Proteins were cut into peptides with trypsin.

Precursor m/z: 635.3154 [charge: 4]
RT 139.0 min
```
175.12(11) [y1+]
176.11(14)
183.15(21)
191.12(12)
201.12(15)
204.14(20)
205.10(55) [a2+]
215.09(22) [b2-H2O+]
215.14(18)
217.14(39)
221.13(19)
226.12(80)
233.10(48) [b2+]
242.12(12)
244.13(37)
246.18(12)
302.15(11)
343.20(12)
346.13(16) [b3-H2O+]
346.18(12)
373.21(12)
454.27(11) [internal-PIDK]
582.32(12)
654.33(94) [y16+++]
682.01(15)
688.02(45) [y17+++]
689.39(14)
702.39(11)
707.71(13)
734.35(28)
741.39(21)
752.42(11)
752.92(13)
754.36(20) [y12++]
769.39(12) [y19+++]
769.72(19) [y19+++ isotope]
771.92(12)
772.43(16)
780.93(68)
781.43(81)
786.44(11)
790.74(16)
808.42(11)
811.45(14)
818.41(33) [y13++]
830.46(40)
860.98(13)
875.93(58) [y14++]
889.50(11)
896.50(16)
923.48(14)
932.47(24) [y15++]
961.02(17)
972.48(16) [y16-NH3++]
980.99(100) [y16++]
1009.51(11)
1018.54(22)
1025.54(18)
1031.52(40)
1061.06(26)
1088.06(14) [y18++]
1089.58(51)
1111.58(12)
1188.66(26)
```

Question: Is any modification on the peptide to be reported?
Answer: Negative.

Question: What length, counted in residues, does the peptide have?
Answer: Number of residues: 21.

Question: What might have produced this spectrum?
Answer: MTMITPIDKNDDELLNSFERR
Assignment confidence: 0.99

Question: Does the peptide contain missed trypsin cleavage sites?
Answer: 2; cleavage was missed after K9 and R20.

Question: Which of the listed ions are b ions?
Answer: b2.

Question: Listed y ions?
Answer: y1, y12, y13, y14, y15, y16, y17, y18 and y19.